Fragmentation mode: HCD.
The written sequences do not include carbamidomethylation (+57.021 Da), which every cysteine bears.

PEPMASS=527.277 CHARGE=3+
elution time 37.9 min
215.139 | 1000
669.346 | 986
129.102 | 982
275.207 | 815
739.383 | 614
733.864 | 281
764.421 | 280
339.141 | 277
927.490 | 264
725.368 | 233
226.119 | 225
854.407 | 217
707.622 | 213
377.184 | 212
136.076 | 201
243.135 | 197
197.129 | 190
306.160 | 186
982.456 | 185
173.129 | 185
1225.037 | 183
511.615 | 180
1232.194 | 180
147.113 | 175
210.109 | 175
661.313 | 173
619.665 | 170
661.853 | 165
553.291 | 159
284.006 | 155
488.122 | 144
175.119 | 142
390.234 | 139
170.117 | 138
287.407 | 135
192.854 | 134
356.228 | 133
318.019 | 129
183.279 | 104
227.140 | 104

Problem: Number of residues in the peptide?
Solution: 12 residues in total.

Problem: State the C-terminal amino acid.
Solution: K (lysine).

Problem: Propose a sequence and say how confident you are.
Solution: LENKIQDWYDKK (99%)

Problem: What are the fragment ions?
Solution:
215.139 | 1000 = a2+
669.346 | 986 = y10++
129.102 | 982 = y1-H2O+
275.207 | 815 = y2+
739.383 | 614 = y5+
733.864 | 281 = y11++
764.421 | 280 = ?
339.141 | 277 = ?
927.490 | 264 = ?
725.368 | 233 = y11-NH3++
226.119 | 225 = ?
854.407 | 217 = y6+
707.622 | 213 = ?
377.184 | 212 = ?
136.076 | 201 = immonium Y
243.135 | 197 = b2+
197.129 | 190 = ?
306.160 | 186 = ?
982.456 | 185 = y7+
173.129 | 185 = ?
1225.037 | 183 = ?
511.615 | 180 = ?
1232.194 | 180 = ?
147.113 | 175 = y1+
210.109 | 175 = ?
661.313 | 173 = ?
619.665 | 170 = ?
661.853 | 165 = ?
553.291 | 159 = y4+
284.006 | 155 = ?
488.122 | 144 = ?
175.119 | 142 = ?
390.234 | 139 = y3+
170.117 | 138 = ?
287.407 | 135 = ?
192.854 | 134 = ?
356.228 | 133 = internal NKI
318.019 | 129 = ?
183.279 | 104 = ?
227.140 | 104 = ?